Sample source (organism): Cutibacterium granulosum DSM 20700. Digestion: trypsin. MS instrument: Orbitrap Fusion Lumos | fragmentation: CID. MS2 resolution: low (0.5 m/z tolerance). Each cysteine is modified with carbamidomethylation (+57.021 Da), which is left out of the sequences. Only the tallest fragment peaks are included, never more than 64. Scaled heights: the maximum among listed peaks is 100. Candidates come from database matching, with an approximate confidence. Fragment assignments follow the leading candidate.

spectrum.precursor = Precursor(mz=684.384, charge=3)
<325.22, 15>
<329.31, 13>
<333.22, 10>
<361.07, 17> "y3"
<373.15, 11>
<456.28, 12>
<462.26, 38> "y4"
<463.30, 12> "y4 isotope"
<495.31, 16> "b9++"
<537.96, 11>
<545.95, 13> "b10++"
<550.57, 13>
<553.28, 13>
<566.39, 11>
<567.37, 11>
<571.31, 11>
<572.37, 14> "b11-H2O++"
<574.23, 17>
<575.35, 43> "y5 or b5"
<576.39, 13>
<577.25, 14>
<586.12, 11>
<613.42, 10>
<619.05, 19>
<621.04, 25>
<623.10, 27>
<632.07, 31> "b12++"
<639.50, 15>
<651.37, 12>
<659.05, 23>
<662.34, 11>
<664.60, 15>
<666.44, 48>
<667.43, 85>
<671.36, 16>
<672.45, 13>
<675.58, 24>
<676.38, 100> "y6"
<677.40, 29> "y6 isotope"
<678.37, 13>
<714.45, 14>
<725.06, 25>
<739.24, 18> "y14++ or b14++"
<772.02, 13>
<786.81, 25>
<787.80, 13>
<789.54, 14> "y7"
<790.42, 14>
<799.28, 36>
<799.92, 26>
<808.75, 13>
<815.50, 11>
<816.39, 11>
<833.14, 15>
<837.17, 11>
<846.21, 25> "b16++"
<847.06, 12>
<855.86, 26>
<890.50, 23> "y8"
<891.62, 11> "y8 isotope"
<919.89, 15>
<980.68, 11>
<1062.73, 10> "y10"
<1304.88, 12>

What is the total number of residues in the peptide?
19 residues.

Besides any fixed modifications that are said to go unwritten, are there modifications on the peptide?
None.

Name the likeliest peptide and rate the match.
RPLHAGDEITATLTITSVR
Estimated probability: 0.90

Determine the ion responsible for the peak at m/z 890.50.
m/z 890.50 is labelled y8, which refers to the last 8 residues (TLTITSVR), charge 1+.

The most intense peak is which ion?
Identity of m/z 676.38: y6 - the last 6 residues (TITSVR), charge 1+.